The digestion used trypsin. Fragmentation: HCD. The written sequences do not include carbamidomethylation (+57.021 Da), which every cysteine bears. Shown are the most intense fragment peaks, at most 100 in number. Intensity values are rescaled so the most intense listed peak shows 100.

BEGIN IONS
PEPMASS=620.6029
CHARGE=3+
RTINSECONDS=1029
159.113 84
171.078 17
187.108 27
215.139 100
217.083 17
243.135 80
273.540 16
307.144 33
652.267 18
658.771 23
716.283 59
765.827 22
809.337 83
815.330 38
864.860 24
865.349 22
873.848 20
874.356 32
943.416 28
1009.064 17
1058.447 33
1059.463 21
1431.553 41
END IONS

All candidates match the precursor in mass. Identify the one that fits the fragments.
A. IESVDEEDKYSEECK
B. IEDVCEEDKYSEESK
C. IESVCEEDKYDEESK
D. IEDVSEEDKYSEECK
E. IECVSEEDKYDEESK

A fits best. b and y ions matched to peaks: 12 for A, 3 for B, 6 for C, 9 for D and 3 for E.

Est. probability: 99%
Labelled peaks: 159.113 [internal SV-CO]; 187.108 [internal SV]; 215.139 [a2]; 217.083 [internal ES]; 243.135 [b2]; 307.144 [y2]; 652.267 [y5]; 658.771 [y10^2]; 716.283 [y11^2]; 765.827 [y12^2]; 809.337 [y13^2]; 815.330 [y6]; 864.860 [y14-H2O^2]; 865.349 [y14-NH3^2]; 873.848 [y14^2]; 874.356 [y14^2 M+1]; 943.416 [y7]; 1058.447 [y8]; 1431.553 [y11]